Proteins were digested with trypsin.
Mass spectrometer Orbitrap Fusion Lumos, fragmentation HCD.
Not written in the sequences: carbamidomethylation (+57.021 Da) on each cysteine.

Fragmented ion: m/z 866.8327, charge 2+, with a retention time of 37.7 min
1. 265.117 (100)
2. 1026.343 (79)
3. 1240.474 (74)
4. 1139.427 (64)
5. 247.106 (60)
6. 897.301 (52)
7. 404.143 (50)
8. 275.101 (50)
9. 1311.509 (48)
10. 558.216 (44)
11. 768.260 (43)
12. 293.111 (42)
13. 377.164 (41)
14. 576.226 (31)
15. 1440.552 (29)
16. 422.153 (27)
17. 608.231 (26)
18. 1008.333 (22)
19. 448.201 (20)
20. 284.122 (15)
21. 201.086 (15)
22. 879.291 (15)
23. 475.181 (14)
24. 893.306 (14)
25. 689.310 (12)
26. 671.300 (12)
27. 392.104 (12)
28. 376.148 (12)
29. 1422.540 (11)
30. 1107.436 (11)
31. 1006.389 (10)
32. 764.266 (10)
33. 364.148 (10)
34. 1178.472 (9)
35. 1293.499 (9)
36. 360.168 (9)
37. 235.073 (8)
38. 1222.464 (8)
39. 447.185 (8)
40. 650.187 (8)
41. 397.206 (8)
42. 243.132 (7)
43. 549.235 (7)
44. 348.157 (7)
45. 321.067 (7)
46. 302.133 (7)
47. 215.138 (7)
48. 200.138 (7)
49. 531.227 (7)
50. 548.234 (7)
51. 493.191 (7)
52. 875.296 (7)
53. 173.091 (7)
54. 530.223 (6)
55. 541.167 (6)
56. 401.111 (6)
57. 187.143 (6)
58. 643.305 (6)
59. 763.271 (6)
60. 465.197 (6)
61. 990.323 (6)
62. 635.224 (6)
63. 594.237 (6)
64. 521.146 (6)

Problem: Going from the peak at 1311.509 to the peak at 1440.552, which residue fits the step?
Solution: For a gap of 129.043, the match is glutamate (E), with residue mass 129.043.

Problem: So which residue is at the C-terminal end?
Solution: D = aspartate.

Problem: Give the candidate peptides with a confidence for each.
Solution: EYEATLEECCAKDD
Reliability: 99%
Other possibilities: n/a

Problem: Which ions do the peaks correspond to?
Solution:
| m/z | ion |
|---|---|
| 173.091 | internal-AT |
| 187.143 | internal-TL-28 |
| 200.138 | internal-AK |
| 201.086 | internal-EA |
| 215.138 | internal-TL |
| 243.132 | internal-LE |
| 265.117 | a2 |
| 275.101 | b2-18 |
| 284.122 | internal-EAT-18 |
| 293.111 | b2 |
| 302.133 | internal-EAT |
| 321.067 | internal-CC |
| 360.168 | internal-CAK |
| 364.148 | internal-YEA |
| 377.164 | y3 |
| 392.104 | internal-CCA |
| 404.143 | b3-18 |
| 422.153 | b3 |
| 448.201 | y4 |
| 465.197 | a4 |
| 475.181 | b4-18 |
| 493.191 | b4 |
| 521.146 | internal-ECCA |
| 576.226 | b5-18 |
| 594.237 | b5 |
| 608.231 | y5 |
| 689.310 | b6-18 |
| 768.260 | y6 |
| 879.291 | y7-18 |
| 897.301 | y7 |
| 1008.333 | y8-18 |
| 1026.343 | y8 |
| 1139.427 | y9 |
| 1222.464 | y10-18 |
| 1240.474 | y10 |
| 1293.499 | y11-18 |
| 1311.509 | y11 |
| 1422.540 | y12-18 |
| 1440.552 | y12 |

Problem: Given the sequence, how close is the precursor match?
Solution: We calculate m/z 866.8375, so the error is -5.5 ppm.